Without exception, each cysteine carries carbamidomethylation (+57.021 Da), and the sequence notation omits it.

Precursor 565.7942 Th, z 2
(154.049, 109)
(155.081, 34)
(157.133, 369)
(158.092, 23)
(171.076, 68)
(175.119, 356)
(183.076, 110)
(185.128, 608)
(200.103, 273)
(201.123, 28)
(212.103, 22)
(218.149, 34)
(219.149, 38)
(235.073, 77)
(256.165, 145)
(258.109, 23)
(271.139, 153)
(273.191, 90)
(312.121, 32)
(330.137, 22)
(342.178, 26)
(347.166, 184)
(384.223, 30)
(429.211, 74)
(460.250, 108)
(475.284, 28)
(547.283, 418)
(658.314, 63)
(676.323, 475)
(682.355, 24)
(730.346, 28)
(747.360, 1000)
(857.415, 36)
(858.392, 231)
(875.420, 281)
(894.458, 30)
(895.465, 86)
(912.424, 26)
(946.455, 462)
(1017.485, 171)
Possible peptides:
1) LAAQAESLGDR: 99%
Modified residues: none
Chemical formula: C46H79N15O18
Error: +1.0 ppm
Measured neutral mass: 1129.574 Da
Fragment matches:
a2 157.133
y1-NH3 158.092
y1 175.119
b2 185.128
int AQ 200.103
int SL 201.123
b3 256.165
int AAQ 271.139
y3-NH3 330.137
int AAQA 342.178
y3 347.166
b4 384.223
y8-H2O^2 429.211
y4 460.250
y5 547.283
y6-H2O 658.314
y6 676.323
y7 747.360
y8-H2O 857.415
y8-NH3 858.392
y8 875.420
y9 946.455
y10 1017.485

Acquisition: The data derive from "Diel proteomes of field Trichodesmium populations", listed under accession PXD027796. Field populations of the nitrogen-fixing cyanobacterium Trichodesmium were sampled over a diel cycle in the subtropical Atlantic to follow day-night oscillations of the proteome. Colonies were collected in biological triplicate at several time points, and the study asks how photosynthesis and nitrogen fixation can occur together during the day. Sample conditions: organism: Trichodesmium; material: colonies of mixed morphology; setting: open ocean surface, subtropical Atlantic; extract: SDS protein extract, tryptic digest. Cleavage enzyme: trypsin. Source instrument: Q Exactive HF.